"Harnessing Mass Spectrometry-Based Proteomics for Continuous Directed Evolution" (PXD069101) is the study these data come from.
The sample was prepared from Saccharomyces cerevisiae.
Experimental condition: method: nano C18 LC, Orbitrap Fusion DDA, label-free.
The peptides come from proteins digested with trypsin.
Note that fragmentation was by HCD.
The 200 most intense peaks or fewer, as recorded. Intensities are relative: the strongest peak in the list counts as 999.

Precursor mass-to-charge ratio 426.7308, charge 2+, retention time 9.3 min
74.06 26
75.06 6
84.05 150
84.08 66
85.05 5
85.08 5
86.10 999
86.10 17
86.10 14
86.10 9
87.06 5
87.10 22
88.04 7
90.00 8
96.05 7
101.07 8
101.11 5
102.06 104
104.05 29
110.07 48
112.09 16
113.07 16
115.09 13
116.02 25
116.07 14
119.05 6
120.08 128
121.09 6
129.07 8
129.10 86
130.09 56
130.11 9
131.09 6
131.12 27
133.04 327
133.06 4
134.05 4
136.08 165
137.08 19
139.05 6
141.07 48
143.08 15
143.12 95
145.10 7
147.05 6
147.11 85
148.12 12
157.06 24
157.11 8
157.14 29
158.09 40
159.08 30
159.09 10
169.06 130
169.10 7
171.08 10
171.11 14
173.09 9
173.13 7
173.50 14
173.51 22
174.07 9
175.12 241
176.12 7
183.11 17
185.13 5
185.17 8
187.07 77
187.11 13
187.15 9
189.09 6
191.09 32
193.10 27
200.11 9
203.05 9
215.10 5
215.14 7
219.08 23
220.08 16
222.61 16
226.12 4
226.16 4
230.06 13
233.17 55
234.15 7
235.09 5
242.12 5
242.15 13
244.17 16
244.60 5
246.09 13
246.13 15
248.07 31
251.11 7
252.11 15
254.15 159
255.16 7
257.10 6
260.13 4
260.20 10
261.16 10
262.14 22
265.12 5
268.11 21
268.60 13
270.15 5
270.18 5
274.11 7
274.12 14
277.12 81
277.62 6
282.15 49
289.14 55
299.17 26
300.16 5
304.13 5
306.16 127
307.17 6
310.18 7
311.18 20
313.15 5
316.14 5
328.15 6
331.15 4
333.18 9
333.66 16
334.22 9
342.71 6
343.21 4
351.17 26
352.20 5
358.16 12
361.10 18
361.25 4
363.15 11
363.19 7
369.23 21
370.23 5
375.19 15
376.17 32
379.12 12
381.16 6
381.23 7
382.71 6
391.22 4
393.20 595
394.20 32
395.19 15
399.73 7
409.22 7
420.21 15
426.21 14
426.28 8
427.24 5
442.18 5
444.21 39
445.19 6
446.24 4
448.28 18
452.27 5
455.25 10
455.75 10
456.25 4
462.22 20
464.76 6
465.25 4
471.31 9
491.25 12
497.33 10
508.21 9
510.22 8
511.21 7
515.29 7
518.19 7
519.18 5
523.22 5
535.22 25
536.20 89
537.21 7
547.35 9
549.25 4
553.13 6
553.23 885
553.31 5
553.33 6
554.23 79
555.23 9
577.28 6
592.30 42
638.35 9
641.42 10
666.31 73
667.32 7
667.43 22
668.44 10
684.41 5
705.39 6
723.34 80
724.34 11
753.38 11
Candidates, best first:
#1 FLTASADK, 0.99
Calculated mass: 851.4389 Da
Precursor error: +9.6 ppm
Explained intensity: 24%
Bond coverage: 7 of 7
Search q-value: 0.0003
Labelled peaks:
* 74.06 = imm T
* 84.08 = imm K-NH3
* 85.08 = imm K-NH3 isotope
* 86.10 = imm L/I
* 88.04 = imm D
* 101.11 = imm K
* 120.08 = imm F
* 121.09 = imm F isotope
* 129.10 = y1-H2O
* 130.09 = y1-NH3
* 130.11 = y1-H2O isotope
* 131.09 = y1-NH3 isotope
* 147.11 = y1
* 148.12 = y1 isotope
* 233.17 = a2
* 242.12 = TAS-H2O internal
* 246.13 = y5++
* 260.13 = TAS internal
* 261.16 = b2
* 262.14 = y2
* 274.11 = SAD internal
* 333.18 = y3
* 334.22 = a3
* 420.21 = y4
* 491.25 = y5
* 592.30 = y6
* 705.39 = y7
Likely also present: EGIC[+57.0215]SMR/2 at m/z 426.69, with y1 175.12, b2 187.07, b3 300.16, y2 306.16, y3 393.20, y4 553.23, y5 666.31, y6 723.34